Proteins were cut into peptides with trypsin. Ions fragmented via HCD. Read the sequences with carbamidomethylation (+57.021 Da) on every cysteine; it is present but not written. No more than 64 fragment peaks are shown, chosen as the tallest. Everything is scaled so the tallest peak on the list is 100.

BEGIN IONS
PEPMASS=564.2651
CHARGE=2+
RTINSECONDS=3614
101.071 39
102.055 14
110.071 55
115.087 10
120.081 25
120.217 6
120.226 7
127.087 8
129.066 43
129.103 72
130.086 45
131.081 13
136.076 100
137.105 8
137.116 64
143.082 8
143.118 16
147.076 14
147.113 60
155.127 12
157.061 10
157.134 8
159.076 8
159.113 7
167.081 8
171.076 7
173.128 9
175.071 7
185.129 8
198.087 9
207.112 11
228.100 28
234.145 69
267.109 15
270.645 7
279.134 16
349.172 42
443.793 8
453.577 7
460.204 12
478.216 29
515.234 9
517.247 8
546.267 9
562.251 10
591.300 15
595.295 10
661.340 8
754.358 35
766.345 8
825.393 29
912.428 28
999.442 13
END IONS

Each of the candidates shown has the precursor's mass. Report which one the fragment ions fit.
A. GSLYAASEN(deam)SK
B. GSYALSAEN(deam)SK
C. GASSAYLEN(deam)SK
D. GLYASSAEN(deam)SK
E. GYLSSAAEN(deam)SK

GASSAYLEN(deam)SK, candidate C.

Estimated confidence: 0.99
Interpreted peaks: 147.113: y(1), 234.145: y(2), 349.172: y(3), 478.216: y(4), 591.300: y(5), 754.358: y(6), 825.393: y(7), 912.428: y(8), 129.066: b(2), 129.103: y(1)-H2O, 130.086: y(1)-NH3, 460.204: y(4)-H2O, 198.087: b(3)-H2O, 101.071: a(2), 131.081: internal AS-CO, 147.076: internal SS-CO, 157.061: internal SS-H2O, 159.076: internal AS, 175.071: internal SS, 102.055: imm. E, 136.076: imm. Y